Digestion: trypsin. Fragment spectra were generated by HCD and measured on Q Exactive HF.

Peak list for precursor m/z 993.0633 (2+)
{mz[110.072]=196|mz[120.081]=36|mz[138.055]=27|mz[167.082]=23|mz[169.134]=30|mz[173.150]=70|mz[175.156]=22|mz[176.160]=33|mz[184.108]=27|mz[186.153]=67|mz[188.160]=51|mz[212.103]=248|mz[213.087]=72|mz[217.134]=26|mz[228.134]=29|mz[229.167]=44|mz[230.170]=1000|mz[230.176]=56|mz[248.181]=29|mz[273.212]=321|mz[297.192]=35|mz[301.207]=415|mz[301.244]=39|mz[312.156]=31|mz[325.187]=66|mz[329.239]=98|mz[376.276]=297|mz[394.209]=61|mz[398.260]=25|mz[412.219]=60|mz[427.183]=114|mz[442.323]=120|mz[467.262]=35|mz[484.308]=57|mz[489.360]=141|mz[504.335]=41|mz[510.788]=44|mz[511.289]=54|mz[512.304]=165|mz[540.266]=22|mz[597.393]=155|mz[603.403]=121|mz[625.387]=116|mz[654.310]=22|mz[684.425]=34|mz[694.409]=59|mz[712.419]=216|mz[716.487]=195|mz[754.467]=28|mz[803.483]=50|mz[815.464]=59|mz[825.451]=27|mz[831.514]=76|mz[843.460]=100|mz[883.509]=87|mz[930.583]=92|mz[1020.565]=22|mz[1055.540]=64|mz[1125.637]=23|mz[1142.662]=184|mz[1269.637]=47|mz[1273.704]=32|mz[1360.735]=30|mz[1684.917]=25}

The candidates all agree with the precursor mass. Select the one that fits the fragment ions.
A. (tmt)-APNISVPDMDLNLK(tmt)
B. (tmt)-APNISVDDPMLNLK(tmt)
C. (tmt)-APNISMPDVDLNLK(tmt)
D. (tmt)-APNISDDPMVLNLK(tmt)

Chosen: C ((tmt)-APNISMPDVDLNLK(tmt)).

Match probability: 99%
Assignments: 376.28 [y1 +K(tmt)], 489.36 [y2 +L], 603.40 [y3 +N], 716.49 [y4 +L], 831.51 [y5 +D], 930.58 [y6 +V], 1142.66 [y8 +PD], 1273.70 [y9 +M], 1360.74 [y10 +S], 1684.92 [y13 +PNI], 301.21 [b1 +(tmt)-A], 398.26 [b2 +P], 512.30 [b3 +N], 625.39 [b4 +I], 712.42 [b5 +S], 843.46 [b6 +M], 1055.54 [b8 +PD], 1269.64 [b10 +VD], 1125.64 [y8-NH3], 694.41 [b5-H2O], 825.45 [b6-H2O], 273.21 [a1], 484.31 [a3], 597.39 [a4], 684.43 [a5], 815.46 [a6], 184.11 [PN-CO internal], 212.10 [PN internal], 213.09 [PD internal], 228.13 [NI internal], 312.16 [PDV internal], 325.19 [PNI internal], 412.22 [PNIS internal], 427.18 [PDVD internal], 540.27 [PDVDL internal], 654.31 [PDVDLN internal], 230.17 [whole tag]